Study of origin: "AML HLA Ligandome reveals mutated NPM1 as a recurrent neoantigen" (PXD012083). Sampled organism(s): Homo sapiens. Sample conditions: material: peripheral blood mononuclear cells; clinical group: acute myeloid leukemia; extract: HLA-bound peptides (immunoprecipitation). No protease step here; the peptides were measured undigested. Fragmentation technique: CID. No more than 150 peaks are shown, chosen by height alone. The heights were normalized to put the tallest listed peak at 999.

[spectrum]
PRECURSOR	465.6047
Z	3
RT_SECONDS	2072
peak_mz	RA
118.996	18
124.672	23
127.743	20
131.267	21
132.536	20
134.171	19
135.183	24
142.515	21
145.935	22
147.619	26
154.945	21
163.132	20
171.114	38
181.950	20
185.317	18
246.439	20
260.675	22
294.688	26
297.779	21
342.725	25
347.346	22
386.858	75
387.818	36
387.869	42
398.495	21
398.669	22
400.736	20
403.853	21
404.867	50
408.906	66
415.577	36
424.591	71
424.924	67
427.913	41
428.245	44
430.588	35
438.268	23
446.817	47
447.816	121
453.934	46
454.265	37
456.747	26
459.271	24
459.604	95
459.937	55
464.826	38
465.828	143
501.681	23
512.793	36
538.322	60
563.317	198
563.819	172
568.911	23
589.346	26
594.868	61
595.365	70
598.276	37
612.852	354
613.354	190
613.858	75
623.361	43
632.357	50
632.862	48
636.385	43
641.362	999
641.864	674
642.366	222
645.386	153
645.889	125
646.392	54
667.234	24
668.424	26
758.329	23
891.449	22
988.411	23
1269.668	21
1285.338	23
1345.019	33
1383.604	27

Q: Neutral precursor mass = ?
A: 1393.792 Da, the result of (m/z minus 1.00728) times 3.

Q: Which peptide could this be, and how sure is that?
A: IGVTKGKGYKGVTS - near certain

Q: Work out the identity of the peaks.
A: y(13)++ (641.362); y(13)++ 13C (641.864); y(12)++ (612.852); y(13)++ 13C2 (642.366); y(11)++ (563.317); y(12)++ 13C (613.354); y(11)++ 13C (563.819); b(13)++ (645.386); b(13)++ 13C (645.889); prec-H2O+++ (459.604); y(12)++ 13C2 (613.858); b(12)++ 13C (595.365); y(12)+++ (408.906); b(12)++ (594.868); prec-H2O+++ 13C (459.937); b(13)++ 13C2 (646.392); y(13)-H2O++ (632.357); y(13)-H2O++ 13C (632.862); y(13)+++ 13C (428.245); b(13)-H2O++ (636.385); y(13)+++ (427.913); b(2) (171.114); y(10)++ (512.793); b(7)++ (342.725)